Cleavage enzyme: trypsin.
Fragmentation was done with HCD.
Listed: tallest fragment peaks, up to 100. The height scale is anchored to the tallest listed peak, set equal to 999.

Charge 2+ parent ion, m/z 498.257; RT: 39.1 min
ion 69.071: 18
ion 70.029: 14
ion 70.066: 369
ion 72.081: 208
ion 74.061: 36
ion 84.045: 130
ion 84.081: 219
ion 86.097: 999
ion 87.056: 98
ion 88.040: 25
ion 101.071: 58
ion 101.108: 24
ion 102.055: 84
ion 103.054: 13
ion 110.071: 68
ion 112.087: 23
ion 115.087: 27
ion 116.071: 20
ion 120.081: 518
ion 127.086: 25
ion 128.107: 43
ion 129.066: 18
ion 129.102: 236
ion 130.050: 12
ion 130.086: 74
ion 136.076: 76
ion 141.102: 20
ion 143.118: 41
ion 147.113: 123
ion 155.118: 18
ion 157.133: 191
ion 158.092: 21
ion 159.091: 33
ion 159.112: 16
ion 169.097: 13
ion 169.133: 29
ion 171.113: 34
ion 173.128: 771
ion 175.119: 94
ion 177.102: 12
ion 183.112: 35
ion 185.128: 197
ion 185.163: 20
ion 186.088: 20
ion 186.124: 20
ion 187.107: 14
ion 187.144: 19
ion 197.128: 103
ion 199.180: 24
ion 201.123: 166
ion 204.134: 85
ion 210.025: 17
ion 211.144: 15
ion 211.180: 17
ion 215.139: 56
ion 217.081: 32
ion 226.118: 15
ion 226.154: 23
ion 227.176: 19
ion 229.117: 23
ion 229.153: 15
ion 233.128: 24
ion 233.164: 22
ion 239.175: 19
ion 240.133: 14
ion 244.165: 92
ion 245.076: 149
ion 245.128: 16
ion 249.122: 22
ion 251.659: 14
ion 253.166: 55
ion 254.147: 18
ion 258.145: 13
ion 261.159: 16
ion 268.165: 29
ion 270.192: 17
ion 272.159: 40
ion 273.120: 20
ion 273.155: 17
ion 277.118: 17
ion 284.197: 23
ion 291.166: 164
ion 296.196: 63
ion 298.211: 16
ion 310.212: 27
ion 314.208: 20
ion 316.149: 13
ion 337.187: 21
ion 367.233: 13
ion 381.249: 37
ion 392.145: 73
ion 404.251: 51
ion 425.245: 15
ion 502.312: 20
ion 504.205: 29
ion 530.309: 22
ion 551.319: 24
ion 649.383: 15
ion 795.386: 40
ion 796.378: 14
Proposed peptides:
  SLDEFLSGK: 0.99
Modified residues: none; Backbone bonds with an ion: 7 of 8; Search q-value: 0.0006; Residues whose order the peaks leave open: S1-L2
Matched peaks:
Imm-E-H2O: 84.045
Imm-K-NH3: 84.081
Imm-L/I: 86.097
Imm-D: 88.040
Imm-K: 101.108
Imm-E: 102.055
Imm-F: 120.081
y1-H2O: 129.102
y1-NH3: 130.086
y1: 147.113
a2: 173.128
b2-H2O: 183.112
y2-H2O: 186.124
y2-NH3: 187.107
b2: 201.123
y2: 204.134
int DE-CO: 217.081
int LD: 229.117
int FL-CO: 233.164
int LSG-H2O: 240.133
int DE: 245.076
int EF-CO: 249.122
int LSG: 258.145
int FL: 261.159
y3-H2O: 273.155
int EF: 277.118
y3: 291.166
b3: 316.149
int DEF: 392.145
y4: 404.251
y5: 551.319
y7: 795.386